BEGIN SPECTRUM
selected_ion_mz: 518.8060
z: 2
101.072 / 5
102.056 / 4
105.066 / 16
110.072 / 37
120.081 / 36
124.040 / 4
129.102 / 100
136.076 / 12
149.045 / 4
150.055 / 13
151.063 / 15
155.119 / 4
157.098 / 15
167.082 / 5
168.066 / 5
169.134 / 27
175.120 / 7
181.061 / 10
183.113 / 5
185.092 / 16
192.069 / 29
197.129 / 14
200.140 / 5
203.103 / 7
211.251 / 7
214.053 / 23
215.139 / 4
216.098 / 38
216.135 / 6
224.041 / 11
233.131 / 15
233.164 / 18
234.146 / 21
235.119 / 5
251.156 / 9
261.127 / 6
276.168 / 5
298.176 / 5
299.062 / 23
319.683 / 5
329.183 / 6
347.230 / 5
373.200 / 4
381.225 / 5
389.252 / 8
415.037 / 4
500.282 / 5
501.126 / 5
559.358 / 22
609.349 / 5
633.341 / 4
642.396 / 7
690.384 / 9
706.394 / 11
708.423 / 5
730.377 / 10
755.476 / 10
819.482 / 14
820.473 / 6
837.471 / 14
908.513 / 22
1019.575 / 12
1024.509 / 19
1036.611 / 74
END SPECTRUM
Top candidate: KAEVYVLSK, probability 90%
Modified residues: none
Calculated monoisotopic mass: 1035.5964 Da
Precursor error: +1.0 ppm
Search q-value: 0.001
Taxon: Bacillus subtilis
Observed mass: 1035.597 Da
Cleavage: one end was not made by the enzyme
Fragment ions: 102.056 -> immonium E | 129.102 -> y1-H2O | 136.076 -> immonium Y | 183.113 -> b2-NH3 | 200.140 -> b2 | 215.139 -> y4-NH3^2 | 216.135 -> y2-H2O | 234.146 -> y2 | 329.183 -> b3 | 347.230 -> y3 | 690.384 -> b6 | 837.471 -> y7 | 908.513 -> y8 | 1036.611 -> precursor

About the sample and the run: The origin of the sample is Bacillus subtilis subsp. subtilis str. 168. Proteins were cut into peptides with trypsin. Spectra were acquired on Q Exactive.